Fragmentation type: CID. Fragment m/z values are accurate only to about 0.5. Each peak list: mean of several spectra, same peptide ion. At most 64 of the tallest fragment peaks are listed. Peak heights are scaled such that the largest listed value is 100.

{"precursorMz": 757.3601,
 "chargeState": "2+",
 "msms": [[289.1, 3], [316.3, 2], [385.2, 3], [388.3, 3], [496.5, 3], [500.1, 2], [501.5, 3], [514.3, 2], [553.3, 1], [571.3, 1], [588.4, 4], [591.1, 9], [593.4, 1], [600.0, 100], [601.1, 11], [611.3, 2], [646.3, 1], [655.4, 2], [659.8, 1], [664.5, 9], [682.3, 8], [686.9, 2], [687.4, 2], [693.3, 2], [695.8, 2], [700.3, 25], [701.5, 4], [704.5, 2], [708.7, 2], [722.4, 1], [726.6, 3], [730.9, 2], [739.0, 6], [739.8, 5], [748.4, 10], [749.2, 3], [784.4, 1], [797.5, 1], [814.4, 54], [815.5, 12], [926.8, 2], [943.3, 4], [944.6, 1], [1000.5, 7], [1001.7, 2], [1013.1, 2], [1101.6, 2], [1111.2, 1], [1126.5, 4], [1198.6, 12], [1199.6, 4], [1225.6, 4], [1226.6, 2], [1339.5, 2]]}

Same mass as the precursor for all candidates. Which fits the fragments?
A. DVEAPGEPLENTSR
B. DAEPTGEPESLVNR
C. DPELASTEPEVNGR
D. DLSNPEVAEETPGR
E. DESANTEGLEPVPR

B, which is DAEPTGEPESLVNR. Count the b and y ions that match: 3 for A, 21 for B, 2 for C, 5 for D and 3 for E.

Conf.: high, 99%
Fragment annotation: 289.1 y2 | 388.3 y3 | 501.5 y4 | 588.4 y5 | 814.4 y7 | 1000.5 y9 | 1198.6 y11 | 600.0 y11^2+ | 664.5 y12^2+ | 700.3 b7 | 1126.5 b11 | 1225.6 b12 | 1339.5 b13 | 591.1 y11-18^2+ | 682.3 b7-18 | 385.2 a4 | 748.4 parent-18^2+ | 815.5 y7 iso1 | 1199.6 y11 iso1 | 1226.6 b12 iso1